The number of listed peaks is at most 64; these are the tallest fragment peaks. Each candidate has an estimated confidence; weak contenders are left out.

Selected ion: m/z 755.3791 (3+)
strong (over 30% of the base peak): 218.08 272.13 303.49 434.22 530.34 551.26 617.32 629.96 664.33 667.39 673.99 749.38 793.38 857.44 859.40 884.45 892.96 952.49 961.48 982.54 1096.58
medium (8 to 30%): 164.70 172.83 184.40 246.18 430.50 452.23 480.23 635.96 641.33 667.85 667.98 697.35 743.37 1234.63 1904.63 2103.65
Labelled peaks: y2 = 246.18, y5 = 530.34, y6 = 667.39, y9 = 982.54, y10 = 1096.58, y11++ = 617.32, y12++ = 667.85, y15++ = 857.44, y16++ = 892.96, y17++ = 961.48, b3 = 272.13, b5 = 480.23, b6 = 551.26, b7 = 664.33, b8 = 793.38, y16-NH3++ = 884.45, y17-H2O++ = 952.49, b16-NH3++ = 859.40, a5 = 452.23, prec-H2O+++ = 749.38
Peptide candidates: {"EAAAHAIEHTHNSEVHGNLVK": "99%"}
Mods: none | Precursor mass error: +2.7 ppm | Matched intensity: 60% | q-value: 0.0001 | Protein: RE71384p (Rox8, Q8SZP5)

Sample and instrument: Sample organism: Drosophila melanogaster. Cleaved with trypsin. Mass spectrometer: Q Exactive HF. Fragmentation method: HCD.